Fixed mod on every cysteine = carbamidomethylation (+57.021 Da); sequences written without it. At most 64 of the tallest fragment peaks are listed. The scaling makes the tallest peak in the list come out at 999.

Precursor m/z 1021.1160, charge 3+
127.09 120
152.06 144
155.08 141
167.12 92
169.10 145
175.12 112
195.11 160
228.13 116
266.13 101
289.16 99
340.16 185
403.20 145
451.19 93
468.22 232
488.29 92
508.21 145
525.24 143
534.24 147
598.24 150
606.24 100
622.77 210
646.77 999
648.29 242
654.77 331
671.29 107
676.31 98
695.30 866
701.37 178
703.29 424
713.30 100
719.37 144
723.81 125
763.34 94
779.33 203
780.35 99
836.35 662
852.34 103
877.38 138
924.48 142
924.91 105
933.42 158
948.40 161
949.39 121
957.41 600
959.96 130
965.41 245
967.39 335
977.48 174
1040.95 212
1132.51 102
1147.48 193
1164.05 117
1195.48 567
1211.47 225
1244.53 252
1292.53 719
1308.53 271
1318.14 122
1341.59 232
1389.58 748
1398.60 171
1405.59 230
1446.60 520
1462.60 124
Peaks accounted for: internal GP-CO 127.09; internal GP 155.08; internal PP-CO 167.12; internal PA 169.10; y(1)+ 175.12; internal PP 195.11; internal IN 228.13; y(2)+ 289.16; internal PAGN 340.16; y(3)+ 403.20; internal PAGNQ 468.22; y(4)+ 534.24; y(10)++ 598.24; y(11)++ 646.77; y(5)+ 648.29; y(12)++ 695.30; y(13)++ 723.81; y(6)+ 779.33; y(7)+ 836.35; y(18)++ 957.41; y(8)+ 967.39; y(10)+ 1195.48; y(11)+ 1292.53; y(12)+ 1389.58; y(13)+ 1446.60
Assignment: GAINM[Oxidation]GDAFSPAPAGNQGPPPMMGMNMNNR, probability 55%; or GAINMGDAFSPAPAGNQGPPPM[Oxidation]MGMNMNNR, probability 30%
The doubt is over which residue is modified.
Protein: Paraspeckle component 1 (PSPC1, Q8WXF1)
Location: 400-429

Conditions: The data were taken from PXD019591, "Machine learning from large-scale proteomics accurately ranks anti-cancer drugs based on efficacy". Biological source: Homo sapiens. Experimental condition: material: cancer cell line. The protease here was trypsin. The experiment used Q Exactive Plus as its mass spectrometer.